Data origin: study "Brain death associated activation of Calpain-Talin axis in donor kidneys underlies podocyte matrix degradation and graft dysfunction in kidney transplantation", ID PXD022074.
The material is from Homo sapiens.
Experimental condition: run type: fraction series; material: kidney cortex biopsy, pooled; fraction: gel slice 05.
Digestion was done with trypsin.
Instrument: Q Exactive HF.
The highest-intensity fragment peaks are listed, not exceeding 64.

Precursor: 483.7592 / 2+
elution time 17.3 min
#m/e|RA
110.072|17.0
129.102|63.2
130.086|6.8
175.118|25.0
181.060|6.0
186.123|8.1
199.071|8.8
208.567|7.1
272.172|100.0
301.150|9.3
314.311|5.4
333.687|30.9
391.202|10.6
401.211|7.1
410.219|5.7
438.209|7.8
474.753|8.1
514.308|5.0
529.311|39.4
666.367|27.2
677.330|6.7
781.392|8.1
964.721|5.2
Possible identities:
* GKDHKEPR: confident, 99%
Modified residues: none
Monoisotopic mass: 965.5043 Da
Precursor mass error: -0.4 ppm
Matched intensity: 73%
Backbone bonds with an ion: 6 of 7
Taxon: Homo sapiens
Peak assignments:
175.118	y1
272.172	y2
401.211	y3
529.311	y4
666.367	y5
333.687	y5²⁺
781.392	y6
391.202	y6²⁺
186.123	b2
301.150	b3
438.209	b4
677.330	b6-H2O
474.753	prec-H2O²⁺
110.072	immonium H